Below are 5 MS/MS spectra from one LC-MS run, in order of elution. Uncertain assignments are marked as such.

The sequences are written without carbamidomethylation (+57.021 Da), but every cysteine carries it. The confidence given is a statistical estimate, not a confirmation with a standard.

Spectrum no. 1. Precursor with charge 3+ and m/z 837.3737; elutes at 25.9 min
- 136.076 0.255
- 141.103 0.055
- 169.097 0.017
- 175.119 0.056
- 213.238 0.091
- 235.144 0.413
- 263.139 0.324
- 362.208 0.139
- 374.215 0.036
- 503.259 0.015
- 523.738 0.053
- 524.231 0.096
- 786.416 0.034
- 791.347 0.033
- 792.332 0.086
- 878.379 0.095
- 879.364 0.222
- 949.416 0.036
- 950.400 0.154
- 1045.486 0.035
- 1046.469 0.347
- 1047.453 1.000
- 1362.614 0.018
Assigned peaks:
m/z 175.119: y1
m/z 374.215: y3
m/z 503.259: y4
m/z 792.332: y6
m/z 879.364: y7
m/z 950.400: y8
m/z 1047.453: y9
m/z 524.231: y9(2+)
m/z 263.139: b2
m/z 362.208: b3
m/z 786.416: b7
m/z 1362.614: b13
m/z 235.144: a2
m/z 141.103: PA-28 internal
m/z 169.097: PA internal
m/z 136.076: immonium Y
Leading candidate: YVVVSHTAGSSCNTPASCQ[+0.9840]Q[+0.9840]QAR
Estimated confidence: toss-up, 60%
Alternatives: YVVVSHTAGSSCNTPASCQQ[+0.9840]QAR as its M+1 isotope - long shot, 15%; YVVVSHTAGSSCN[+0.9840]TPASCQQ[+0.9840]QAR - long shot, 10%

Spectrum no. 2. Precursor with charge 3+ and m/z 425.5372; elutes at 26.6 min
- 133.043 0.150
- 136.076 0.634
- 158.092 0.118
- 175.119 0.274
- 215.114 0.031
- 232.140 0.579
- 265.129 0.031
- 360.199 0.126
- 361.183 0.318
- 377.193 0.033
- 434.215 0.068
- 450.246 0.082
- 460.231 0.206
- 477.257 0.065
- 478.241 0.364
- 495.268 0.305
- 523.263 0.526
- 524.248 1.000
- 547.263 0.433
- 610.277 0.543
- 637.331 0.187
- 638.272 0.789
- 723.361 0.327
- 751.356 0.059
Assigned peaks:
m/z 175.119: y1
m/z 232.140: y2
m/z 361.183: y3
m/z 524.248: y4
m/z 637.331: y5
m/z 377.193: b3
m/z 478.241: b4
m/z 638.272: b5
m/z 751.356: b6
m/z 158.092: y1-17
m/z 215.114: y2-17
m/z 460.231: b4-18
m/z 450.246: a4
m/z 610.277: a5
m/z 723.361: a6
m/z 133.043: immonium C(cam)
m/z 136.076: immonium Y
Leading candidate: RYGTCIYQ[+0.9840]GR
Estimated confidence: near certain, 98%

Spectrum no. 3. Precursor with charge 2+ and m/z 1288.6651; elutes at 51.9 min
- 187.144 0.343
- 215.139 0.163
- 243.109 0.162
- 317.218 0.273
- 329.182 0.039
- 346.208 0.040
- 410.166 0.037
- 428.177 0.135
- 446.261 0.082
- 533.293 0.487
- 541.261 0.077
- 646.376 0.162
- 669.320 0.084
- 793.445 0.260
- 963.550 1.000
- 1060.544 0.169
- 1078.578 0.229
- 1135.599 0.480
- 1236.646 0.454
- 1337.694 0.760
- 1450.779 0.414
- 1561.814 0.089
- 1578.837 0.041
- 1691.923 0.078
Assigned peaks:
m/z 317.218: y3
m/z 446.261: y4
m/z 533.293: y5
m/z 646.376: y6
m/z 793.445: y7
m/z 963.550: y9
m/z 1078.578: y10
m/z 1135.599: y11
m/z 1236.646: y12
m/z 1337.694: y13
m/z 1450.779: y14
m/z 1578.837: y15
m/z 1691.923: y16
m/z 1060.544: y20(2+)
m/z 215.139: b2
m/z 329.182: b3
m/z 669.320: b6
m/z 1561.814: y15-17
m/z 187.144: a2
m/z 243.109: NQ internal
m/z 428.177: QPDS internal
Leading candidate: TLNQPDSQ[+0.9840]LQLTTGN[+0.9840]GLFLSEGLK
Estimated confidence: likely, 75%
Alternatives: TLNQPDSQLQLTTGN[+0.9840]GLFLSEGLK as its M+1 isotope - long shot, 20%
A deamidated peptide is hard to tell from a heavier isotope of the unmodified one.

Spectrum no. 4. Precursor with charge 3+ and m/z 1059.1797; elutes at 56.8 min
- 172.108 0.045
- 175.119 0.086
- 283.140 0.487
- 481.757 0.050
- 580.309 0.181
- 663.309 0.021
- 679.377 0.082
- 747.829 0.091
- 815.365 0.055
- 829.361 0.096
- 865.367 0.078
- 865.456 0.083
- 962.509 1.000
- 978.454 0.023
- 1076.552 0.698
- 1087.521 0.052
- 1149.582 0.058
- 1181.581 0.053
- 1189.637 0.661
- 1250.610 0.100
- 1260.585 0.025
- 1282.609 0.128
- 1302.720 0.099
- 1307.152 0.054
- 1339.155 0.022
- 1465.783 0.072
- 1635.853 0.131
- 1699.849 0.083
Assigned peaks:
m/z 175.119: y1
m/z 580.309: y4
m/z 679.377: y5
m/z 865.456: y6
m/z 962.509: y7
m/z 481.757: y7(2+)
m/z 1076.552: y8
m/z 1189.637: y9
m/z 1302.720: y10
m/z 1465.783: y11
m/z 1699.849: y13
m/z 1181.581: y18(2+)
m/z 1282.609: y20(2+)
m/z 1339.155: y21(2+)
m/z 1635.853: y13-64
m/z 1149.582: y18-64(2+)
m/z 1250.610: y20-64(2+)
m/z 1307.152: y21-64(2+)
m/z 283.140: PGQ internal
Leading candidate: ESPGQLSDYRVEN[+0.9840]SM[+15.9949]YIINPWVYLER
Estimated confidence: very likely, 90%

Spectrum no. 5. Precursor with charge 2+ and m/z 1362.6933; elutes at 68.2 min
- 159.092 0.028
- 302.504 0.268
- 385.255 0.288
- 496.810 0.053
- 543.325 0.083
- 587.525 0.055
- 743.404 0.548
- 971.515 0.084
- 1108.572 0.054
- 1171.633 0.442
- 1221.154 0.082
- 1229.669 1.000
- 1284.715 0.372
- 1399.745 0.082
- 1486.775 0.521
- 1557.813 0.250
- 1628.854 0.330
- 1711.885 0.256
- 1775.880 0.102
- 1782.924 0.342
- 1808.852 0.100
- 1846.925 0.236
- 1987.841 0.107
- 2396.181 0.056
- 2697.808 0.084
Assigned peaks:
m/z 385.255: y3
m/z 543.325: y5
m/z 743.404: y7
m/z 971.515: y9
m/z 1171.633: y11
m/z 1284.715: y12
m/z 1399.745: y13
m/z 1486.775: y14
m/z 1557.813: y15
m/z 1628.854: y16
m/z 1775.880: y17
m/z 1846.925: y18
m/z 2396.181: y22
m/z 1711.885: y17-64
m/z 1782.924: y18-64
m/z 159.092: immonium W
Leading candidate: VAGTWYSLAM[+15.9949]AASDISLLDAQ[+0.9840]SAPLR
Estimated confidence: very likely, 95%

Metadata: This one is from Homo sapiens. Ancient human dental calculus from Bronze and Iron Age burials was analysed by shotgun proteomics to detect dietary (dairy) proteins and their animal sources over time. Samples span the Early Bronze Age to the Late Iron Age, and some individuals were extracted twice with different protocols. The sample: material: dental calculus (ancient). The digestion used trypsin. Spectrometer: Q Exactive HF.